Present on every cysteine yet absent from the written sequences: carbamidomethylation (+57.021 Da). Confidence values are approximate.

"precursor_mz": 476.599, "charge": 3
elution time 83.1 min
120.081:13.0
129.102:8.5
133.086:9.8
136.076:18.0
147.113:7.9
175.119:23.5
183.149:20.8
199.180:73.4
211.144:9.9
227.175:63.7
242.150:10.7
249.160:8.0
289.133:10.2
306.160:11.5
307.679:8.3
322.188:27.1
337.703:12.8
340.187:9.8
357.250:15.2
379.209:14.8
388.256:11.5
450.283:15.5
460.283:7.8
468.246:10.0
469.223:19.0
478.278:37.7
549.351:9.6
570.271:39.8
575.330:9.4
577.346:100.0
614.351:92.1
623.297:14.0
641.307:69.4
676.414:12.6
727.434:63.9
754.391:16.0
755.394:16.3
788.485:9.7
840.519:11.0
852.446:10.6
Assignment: K(prop)HGVVPLATYMR, probable / (prop)-KHGVVPLATYMR, unlikely
Modifications: propionylation on K1
Formula: C65H106N18O16S
Explained intensity: 49%
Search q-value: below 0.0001
From protein: Large ribosomal subunit protein eL21 (RPL21, P46778)
Stretches of unproven order: K1-H2
Peak identities, assuming the first: y1 (175.119); y2 (306.160); y3 (469.223); y4 (570.271); y5 (641.307); y6 (754.391); b2 (322.188); b3 (379.209); b4 (478.278); b5 (577.346); b6(2+) (337.703); y2-NH3 (289.133); y5-H2O (623.297); a4 (450.283); a5 (549.351); int. PL-CO (183.149); int. PL (211.144); immonium Y (136.076)

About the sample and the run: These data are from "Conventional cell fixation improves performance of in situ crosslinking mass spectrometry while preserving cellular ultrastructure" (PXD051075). Species listed for the study: Escherichia coli and Homo sapiens. Sample conditions: strain: A549; material: cells; treatment: 4% formaldehyde fixation; dose: 1 mM labeling reagent; time: 30 min labeling; medium: Ham's F-12K with 10% FBS. The sample was digested using trypsin. The measurements used Orbitrap Eclipse as the mass spectrometer and HCD for fragmentation.